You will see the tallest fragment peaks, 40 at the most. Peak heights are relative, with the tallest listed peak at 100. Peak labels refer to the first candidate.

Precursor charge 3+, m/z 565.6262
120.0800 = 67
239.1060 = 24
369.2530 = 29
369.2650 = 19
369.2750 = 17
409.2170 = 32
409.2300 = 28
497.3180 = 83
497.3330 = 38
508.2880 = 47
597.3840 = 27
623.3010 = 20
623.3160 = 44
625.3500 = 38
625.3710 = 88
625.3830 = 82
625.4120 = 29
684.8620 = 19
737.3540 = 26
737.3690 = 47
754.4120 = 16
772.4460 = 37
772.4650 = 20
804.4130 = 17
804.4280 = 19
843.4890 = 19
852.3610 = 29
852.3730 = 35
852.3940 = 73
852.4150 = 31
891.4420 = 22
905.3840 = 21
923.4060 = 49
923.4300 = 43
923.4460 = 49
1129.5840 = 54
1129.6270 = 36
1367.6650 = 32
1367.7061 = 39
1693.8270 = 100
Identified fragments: b(4) = 497.3180, b(5) = 625.3830, y(7) = 852.3940, b(2)-NH3++ = 120.0800, y(4) = 508.2880, y(5) = 623.3160, y(8) = 923.4300, b(6) = 772.4460, y(3) = 409.2170, a(5) = 597.3840, y(6) = 737.3540, b(3) = 369.2650, b(7) = 843.4890
Peptide: RVLQQFADNDVSRF, secure, 99%
PTMs: none; Formula: C74H115N23O23; Precursor neutral mass: 1693.857 Da; Order not shown by the fragments: R1-L3, S12-F14

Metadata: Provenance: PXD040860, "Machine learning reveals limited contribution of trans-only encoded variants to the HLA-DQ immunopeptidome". Sampled organism(s): Homo sapiens. Experimental condition: run type: fraction series; strain: IHW09004; material: HLA-homozygous B lymphoblastoid cells; medium: RPMI with 15% fetal bovine serum and sodium pyruvate; extract: HLA-DQ-bound peptides (SPVL3 antibody affinity eluate); fraction: RP-HPLC fraction 21. No protease was added before measurement. Instrument of acquisition: TripleTOF 5600.